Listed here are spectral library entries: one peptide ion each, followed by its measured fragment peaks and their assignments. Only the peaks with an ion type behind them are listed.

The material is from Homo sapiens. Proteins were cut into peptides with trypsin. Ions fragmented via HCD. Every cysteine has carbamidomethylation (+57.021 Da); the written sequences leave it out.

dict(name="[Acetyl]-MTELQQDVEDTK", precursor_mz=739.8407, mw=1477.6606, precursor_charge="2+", MZ=[129.103, 130.087, 146.065, 147.114, 174.060, 203.104, 213.089, 215.141, 225.125, 230.153, 231.099, 242.152, 243.136, 248.162, 257.098, 257.126, 275.108, 344.184, 363.190, 370.211, 372.153, 376.156, 386.141, 404.152, 472.241, 472.724, 474.224, 492.234, 499.224, 517.237, 529.757, 538.269, 591.303, 706.331, 816.378, 817.366, 834.390, 944.439, 945.425, 962.450, 1075.535, 1187.554, 1204.581, 1305.636], intensity=[7, 6, 9, 12, 14, 17, 19, 5, 5, 5, 51, 10, 6, 47, 51, 5, 32, 8, 30, 4, 6, 4, 100, 66, 4, 6, 10, 36, 7, 25, 4, 4, 26, 39, 10, 32, 48, 24, 55, 62, 60, 5, 15, 10], ann=["y1-H2O", "y1-NH3", "a1", "y1", "b1", "internal TE-CO", "internal TE-H2O", "internal EL-CO", "internal EL-H2O", "y2-H2O", "internal TE", "internal LQ", "internal EL", "y2", "b2-H2O", "internal QQ", "b2", "internal TEL", "y3", "internal LQQ", "internal QQD", "a3", "b3-H2O", "b3", "internal TELQ", "y8-H2O 2+", "y4-H2O", "y4", "b4-H2O", "b4", "y9-NH3 2+", "y9 2+", "y5", "y6", "y7-H2O", "y7-NH3", "y7", "y8-H2O", "y8-NH3", "y8", "y9", "y10-NH3", "y10", "y11"])
Estimated probability: 0.99

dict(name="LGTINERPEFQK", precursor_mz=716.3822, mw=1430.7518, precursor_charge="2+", MZ=[120.081, 129.102, 130.086, 143.118, 147.113, 171.113, 187.144, 215.139, 228.134, 244.165, 254.150, 257.161, 258.145, 272.160, 275.172, 276.134, 367.234, 422.240, 524.266, 580.806, 622.331, 631.330, 648.335, 659.842, 707.376, 707.874, 784.432, 804.437, 933.480, 982.531, 1010.528, 1029.509, 1030.498, 1047.523, 1129.599, 1157.598, 1160.607, 1257.659, 1261.655, 1285.653, 1318.676], intensity=[13, 52, 27, 9, 46, 21, 20, 12, 8, 9, 34, 17, 33, 53, 17, 10, 10, 24, 8, 18, 8, 41, 32, 50, 32, 57, 34, 28, 24, 10, 47, 8, 29, 100, 12, 37, 24, 17, 9, 39, 17], ann=["Imm-F", "y1-H2O", "y1-NH3", "a2", "y1", "b2", "internal TI-CO", "internal TI", "internal IN", "a3", "b3-H2O", "y2-H2O", "y2-NH3", "b3", "y2", "internal FQ", "b4-H2O", "y3", "y8 2+", "y9 2+", "y10-H2O 2+", "y10 2+", "y5", "y11 2+", "precursor-H2O 2+", "precursor-NH3 2+", "b7", "y6", "y7", "a9", "b9", "y8-H2O", "y8-NH3", "y8", "a10", "b10", "y9", "a11", "y10", "b11", "y11"])
Estimated probability: 0.99

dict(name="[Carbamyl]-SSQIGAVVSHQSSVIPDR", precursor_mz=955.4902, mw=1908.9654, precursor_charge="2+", MZ=[131.045, 175.119, 200.066, 216.098, 228.134, 242.149, 285.120, 303.130, 328.125, 346.136, 370.172, 387.198, 431.225, 459.219, 499.213, 500.283, 516.241, 519.769, 563.284, 570.254, 587.277, 612.820, 662.356, 686.389, 697.876, 726.382, 773.415, 782.924, 838.443, 890.469, 901.473, 946.978, 1038.532, 1107.561, 1125.564, 1224.632, 1323.701, 1392.685, 1393.692, 1394.738, 1451.760, 1523.781, 1564.841], intensity=[12, 33, 10, 19, 5, 6, 6, 16, 26, 45, 10, 63, 7, 21, 6, 22, 36, 7, 8, 4, 25, 4, 9, 10, 4, 14, 24, 10, 6, 7, 32, 5, 28, 4, 71, 58, 40, 4, 4, 17, 100, 6, 23], ann=["b1", "y1", "b2-H2O", "internal SQ", "internal GAV", "internal QI", "internal QSS-H2O", "internal QSS", "b3-H2O", "b3", "y3-NH3", "y3", "a4", "b4", "b5-NH3", "y4", "b5", "y9 2+", "y10 2+", "b6-NH3", "b6", "y11 2+", "y12 2+", "y6", "y13 2+", "y14 2+", "y7", "y15 2+", "y16-NH3 2+", "y17 2+", "y8", "precursor-NH3 2+", "y9", "y10-H2O", "y10", "y11", "y12", "b14-H2O", "b14-H2O isotope", "y13", "y14", "b15", "y15"])
Estimated probability: 0.99

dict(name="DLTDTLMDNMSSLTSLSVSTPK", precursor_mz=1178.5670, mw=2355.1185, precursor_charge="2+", MZ=[147.113, 197.129, 201.123, 215.139, 217.082, 226.155, 229.118, 244.165, 300.118, 312.155, 318.129, 330.166, 345.212, 361.117, 427.181, 431.213, 432.246, 445.191, 461.206, 528.229, 531.317, 546.241, 618.345, 631.329, 641.315, 659.329, 731.430, 772.354, 790.363, 818.462, 919.510, 1001.422, 1002.424, 1019.436, 1032.603, 1119.627, 1150.476, 1206.658, 1337.696, 1451.741, 1452.744, 1549.738, 1566.768, 1679.815, 1697.805, 1810.897], intensity=[13, 11, 51, 20, 29, 17, 46, 94, 36, 38, 32, 42, 28, 14, 13, 15, 48, 21, 12, 76, 23, 75, 97, 11, 48, 42, 30, 17, 16, 49, 72, 10, 10, 13, 26, 46, 22, 100, 39, 41, 46, 17, 83, 14, 77, 19], ann=["y1", "internal LT-H2O", "a2", "internal LT", "internal TD", "y2-H2O", "b2", "y2", "internal TDT-H2O", "b3-H2O", "internal TDT", "b3", "y3", "internal MDN", "b4-H2O", "internal LTDT", "y4", "b4", "internal DTLM", "b5-H2O", "y5", "b5", "y6", "a6", "b6-H2O", "b6", "y7", "b7-H2O", "b7", "y8", "y9", "b9-H2O", "b9-H2O isotope", "b9", "y10", "y11", "b10", "y12", "y13", "y14", "y14 isotope", "y15-NH3", "y15", "y16-H2O", "y16", "y17"])
Estimated probability: 0.99

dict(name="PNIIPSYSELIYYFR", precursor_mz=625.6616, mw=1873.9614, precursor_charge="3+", MZ=[120.081, 136.076, 158.093, 175.120, 199.181, 212.104, 217.083, 227.176, 228.135, 249.160, 277.155, 299.139, 305.161, 322.188, 325.188, 327.133, 410.278, 438.272, 485.253, 564.229, 604.349, 622.359, 648.315, 677.311, 761.399, 785.415, 854.448, 874.484, 983.492, 1001.495, 1003.523, 1090.558, 1114.582], intensity=[25, 48, 4, 25, 12, 23, 7, 8, 5, 5, 5, 6, 10, 14, 47, 5, 8, 32, 31, 13, 8, 11, 100, 8, 67, 6, 5, 27, 4, 22, 14, 9, 4], ann=["Imm-F", "Imm-Y", "y1-NH3", "y1", "internal II-CO", "b2", "internal SE", "internal II", "internal NI", "internal IY-CO", "internal IY", "internal YY-CO", "y2-NH3", "y2", "b3", "internal YY", "a4", "b4", "y3", "internal PSYSE", "b6-H2O", "b6", "y4", "internal PSYSEL", "y5", "b7", "b8-H2O", "y6", "b9-H2O", "b9", "y7", "y8", "b10"])
Estimated probability: 0.99